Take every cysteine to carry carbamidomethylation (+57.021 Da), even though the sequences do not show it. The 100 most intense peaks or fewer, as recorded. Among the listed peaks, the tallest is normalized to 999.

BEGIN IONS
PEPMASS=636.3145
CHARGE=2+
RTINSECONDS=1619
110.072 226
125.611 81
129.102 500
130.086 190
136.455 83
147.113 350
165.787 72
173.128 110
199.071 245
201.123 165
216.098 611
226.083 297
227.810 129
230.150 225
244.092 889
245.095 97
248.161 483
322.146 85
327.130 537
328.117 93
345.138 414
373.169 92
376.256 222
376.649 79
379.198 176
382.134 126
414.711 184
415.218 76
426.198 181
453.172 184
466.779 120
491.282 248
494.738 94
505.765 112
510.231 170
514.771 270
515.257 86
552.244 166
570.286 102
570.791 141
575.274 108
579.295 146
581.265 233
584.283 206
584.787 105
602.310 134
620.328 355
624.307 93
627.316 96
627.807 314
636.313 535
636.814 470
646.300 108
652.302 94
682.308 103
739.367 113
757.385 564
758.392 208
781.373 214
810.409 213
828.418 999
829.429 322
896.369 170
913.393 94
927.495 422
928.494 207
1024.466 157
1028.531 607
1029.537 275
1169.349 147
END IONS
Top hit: NETVAHEDKTK, 99%
Molecular formula: C52H86N16O21
Theoretical neutral mass: 1270.6153 Da
Explained intensity: 82%
Bond coverage: 10 of 10
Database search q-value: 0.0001
Protein match: Nuclear pore complex protein Nup133 (Nup133, Q8R0G9)
Protein positions: 509-519
Organism: Mus musculus
Measured neutral mass: 1270.614 Da
Peak identities:
mz,ion
110.07,immonium H
129.10,y1-H2O
130.09,y1-NH3
147.11,y1
173.13,internal TV-CO
201.12,internal TV
216.10,a2
226.08,b2-H2O
230.15,y2-H2O
244.09,b2
245.10,b2 iso1
248.16,y2
327.13,b3-H2O
328.12,b3-NH3
345.14,b3
373.17,internal EDK
376.26,y3
379.20,y6 2+
382.13,internal HED
414.71,y7 2+
426.20,b4-H2O
453.17,internal AHED
491.28,y4
505.77,y9-H2O 2+
510.23,internal HEDK
514.77,y9 2+
570.29,y10-H2O 2+
570.79,y10-NH3 2+
579.30,y10 2+
602.31,y5-H2O
620.33,y5
624.31,a6
627.32,prec-H2O 2+
627.81,prec-NH3 2+
636.31,prec 2+
636.81,prec 2+ iso1
652.30,b6
739.37,y6-H2O
757.39,y6
758.39,y6 iso1
810.41,y7-H2O
828.42,y7
896.37,b8
927.50,y8
928.49,y8 iso1
1024.47,b9
1028.53,y9
1029.54,y9 iso1

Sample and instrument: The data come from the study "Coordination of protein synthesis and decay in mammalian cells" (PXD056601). The specimen is from Mus musculus. The proteins were cleaved with trypsin. The peptide ions were fragmented by HCD; the mass spectrometer was Orbitrap Exploris 480.